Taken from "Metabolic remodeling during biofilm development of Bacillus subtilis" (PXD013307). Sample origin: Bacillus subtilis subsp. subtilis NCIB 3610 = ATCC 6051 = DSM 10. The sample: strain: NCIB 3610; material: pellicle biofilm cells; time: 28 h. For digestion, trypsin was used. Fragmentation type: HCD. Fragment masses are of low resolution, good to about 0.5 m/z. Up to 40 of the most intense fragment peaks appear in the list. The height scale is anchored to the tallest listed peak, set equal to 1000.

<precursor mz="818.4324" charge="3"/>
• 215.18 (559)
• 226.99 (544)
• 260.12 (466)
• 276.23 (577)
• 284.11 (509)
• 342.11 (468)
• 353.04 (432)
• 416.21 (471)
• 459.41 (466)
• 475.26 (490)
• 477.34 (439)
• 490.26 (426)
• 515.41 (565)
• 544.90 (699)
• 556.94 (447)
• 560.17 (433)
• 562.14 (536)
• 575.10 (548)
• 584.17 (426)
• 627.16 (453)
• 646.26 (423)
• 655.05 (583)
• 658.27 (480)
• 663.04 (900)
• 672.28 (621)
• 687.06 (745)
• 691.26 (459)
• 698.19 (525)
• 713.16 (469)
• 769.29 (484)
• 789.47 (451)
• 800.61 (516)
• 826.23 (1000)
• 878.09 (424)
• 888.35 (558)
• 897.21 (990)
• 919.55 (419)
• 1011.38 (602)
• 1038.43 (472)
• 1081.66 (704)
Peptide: LLDFLSEDVNLLALAYTMQAGR (probable, 90%)
PTMs: none; Calculated monoisotopic mass: 2452.2672 Da; Explained intensity: 24%; Protein match: Polyketide synthase PksM (pksM, P40872); Position in protein: 868-889; Stretches of unproven order: F4-L12, A13-L14, M18-R22
Ions assigned: 562.14 (y5) | 663.04 (y6) | 826.23 (y7) | 897.21 (y8) | 226.99 (b2) | 342.11 (b3) | 687.06 (b12++)